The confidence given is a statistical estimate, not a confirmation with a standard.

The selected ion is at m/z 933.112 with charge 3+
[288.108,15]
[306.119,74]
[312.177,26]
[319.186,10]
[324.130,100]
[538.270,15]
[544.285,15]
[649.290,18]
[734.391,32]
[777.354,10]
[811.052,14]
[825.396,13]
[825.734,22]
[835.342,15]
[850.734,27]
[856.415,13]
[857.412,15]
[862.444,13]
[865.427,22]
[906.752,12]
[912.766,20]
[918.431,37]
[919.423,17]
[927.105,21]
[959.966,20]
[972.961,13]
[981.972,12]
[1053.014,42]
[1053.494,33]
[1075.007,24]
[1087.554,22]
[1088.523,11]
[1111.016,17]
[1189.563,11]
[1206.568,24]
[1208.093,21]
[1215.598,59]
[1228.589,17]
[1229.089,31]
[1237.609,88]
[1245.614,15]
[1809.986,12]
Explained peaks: 312.177 (y2+); 538.270 (y4+); 734.391 (y6+); 862.444 (y8+); 1087.554 (y10+); 544.285 (y10++); 1245.614 (y12+); 981.972 (y18++); 1075.007 (y20++); 1237.609 (y23++); 825.396 (y23+++); 324.130 (b3+); 649.290 (b6+); 835.342 (b8+); 1228.589 (y12-NH3+); 972.961 (y18-H2O++); 1229.089 (y23-NH3++); 306.119 (b3-H2O+); 927.105 (precursor-H2O+++); 825.734 (y23+++ isotope)
Proposed peptide: GEHPIDGEPLQVIEGTPQGAPVPEHR + a calcium ion in place of two protons (+37.947 Da) (site open) (prob. 0.40)

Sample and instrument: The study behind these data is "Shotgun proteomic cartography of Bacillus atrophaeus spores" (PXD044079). The sample material stems from Bacillus atrophaeus ATCC 9372. Sample conditions: strain: ATCC 9372; material: spores; extract: SDS-PAGE single band, trypsin digest. Proteolysis was carried out with trypsin. Spectra were acquired on Q Exactive HF.